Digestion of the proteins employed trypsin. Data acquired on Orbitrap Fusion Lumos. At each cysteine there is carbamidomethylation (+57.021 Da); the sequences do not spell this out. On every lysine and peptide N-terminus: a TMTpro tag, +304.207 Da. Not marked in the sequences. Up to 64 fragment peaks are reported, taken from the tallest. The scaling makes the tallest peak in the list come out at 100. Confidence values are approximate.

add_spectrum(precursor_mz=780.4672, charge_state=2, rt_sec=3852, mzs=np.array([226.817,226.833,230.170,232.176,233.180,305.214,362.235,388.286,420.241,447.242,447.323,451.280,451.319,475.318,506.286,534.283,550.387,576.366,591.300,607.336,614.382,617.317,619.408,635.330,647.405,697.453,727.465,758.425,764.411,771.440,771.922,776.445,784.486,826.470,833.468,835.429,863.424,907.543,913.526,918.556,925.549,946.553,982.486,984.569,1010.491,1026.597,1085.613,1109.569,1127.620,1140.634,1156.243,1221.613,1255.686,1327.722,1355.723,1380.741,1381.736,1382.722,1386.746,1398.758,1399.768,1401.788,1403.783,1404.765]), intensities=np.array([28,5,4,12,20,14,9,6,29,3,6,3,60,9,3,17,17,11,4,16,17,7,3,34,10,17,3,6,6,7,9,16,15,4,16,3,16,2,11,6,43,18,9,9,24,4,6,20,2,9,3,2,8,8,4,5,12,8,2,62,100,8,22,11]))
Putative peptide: GLTAEGLYK
Posterior probability: 99%
Competing matches: none
PTMs: only the fixed ones | Precursor mass error: -1.1 ppm | Matched intensity: 27% | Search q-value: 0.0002 | Observed mass: 1558.920 Da
Assignments:
  305.214 tag ion
  362.235 b_1
  447.323 a_2
  451.319 y_1
  475.318 b_2
  576.366 b_3
  614.382 y_2
  619.408 a_4
  647.405 b_4
  727.465 y_3
  776.445 b_5
  784.486 y_4
  833.468 b_6
  913.526 y_5
  918.556 a_7
  946.553 b_7
  984.569 y_6
  1085.613 y_7
Probably mixed in: DNTPMFVK, 2+, precursor 780.44. Ions: b_2 534.283, y_2 550.387, b_3 635.330, y_3 697.453, b_5 863.424, y_5 925.549, b_6 1010.491, y_6 1026.597, y_7 1140.634